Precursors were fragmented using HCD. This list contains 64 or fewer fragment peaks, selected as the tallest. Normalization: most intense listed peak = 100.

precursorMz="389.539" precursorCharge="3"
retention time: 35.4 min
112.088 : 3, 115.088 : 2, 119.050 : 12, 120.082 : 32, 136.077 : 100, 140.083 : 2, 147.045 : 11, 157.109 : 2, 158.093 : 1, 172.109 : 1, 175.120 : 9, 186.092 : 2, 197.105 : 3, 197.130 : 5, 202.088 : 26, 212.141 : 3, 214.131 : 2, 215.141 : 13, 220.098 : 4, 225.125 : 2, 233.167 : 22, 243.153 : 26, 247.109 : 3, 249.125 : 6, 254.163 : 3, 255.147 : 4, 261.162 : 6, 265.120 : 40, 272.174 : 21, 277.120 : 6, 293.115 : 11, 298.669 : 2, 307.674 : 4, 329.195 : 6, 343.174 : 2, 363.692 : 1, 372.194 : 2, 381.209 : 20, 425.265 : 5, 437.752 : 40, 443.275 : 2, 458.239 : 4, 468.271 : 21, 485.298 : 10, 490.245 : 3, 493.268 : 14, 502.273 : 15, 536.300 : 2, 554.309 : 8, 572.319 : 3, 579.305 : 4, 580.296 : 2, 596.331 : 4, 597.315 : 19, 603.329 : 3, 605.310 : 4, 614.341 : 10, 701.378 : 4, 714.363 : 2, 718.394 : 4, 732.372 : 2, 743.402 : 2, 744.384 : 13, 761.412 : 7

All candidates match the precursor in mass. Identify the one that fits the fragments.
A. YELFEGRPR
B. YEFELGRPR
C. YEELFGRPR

The peptide is YELFEGRPR (A). Matched b and y fragment ions: 11 for A, 7 for B and 7 for C.

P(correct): 0.99
Peaks accounted for: 112.09 R-NH3 immonium; 120.08 F immonium; 136.08 Y immonium; 157.11 y1-H2O; 158.09 y1-NH3; 175.12 y1; 214.13 internal-GR; 233.17 internal-LF-CO; 243.15 y4^2+; 249.13 internal-FE-CO; 254.16 y2-H2O; 255.15 y2-NH3; 261.16 internal-LF; 265.12 a2; 272.17 y2; 277.12 internal-FE; 293.12 b2; 298.67 y5-H2O^2+; 307.67 y5^2+; 343.17 internal-EGR; 381.21 y6^2+; 437.75 y7^2+; 468.27 y4-NH3; 485.30 y4; 490.25 internal-FEGR; 493.27 y8-H2O^2+; 502.27 y8^2+; 596.33 y5-H2O; 597.32 y5-NH3; 614.34 y5; 743.40 y6-H2O; 744.38 y6-NH3; 761.41 y6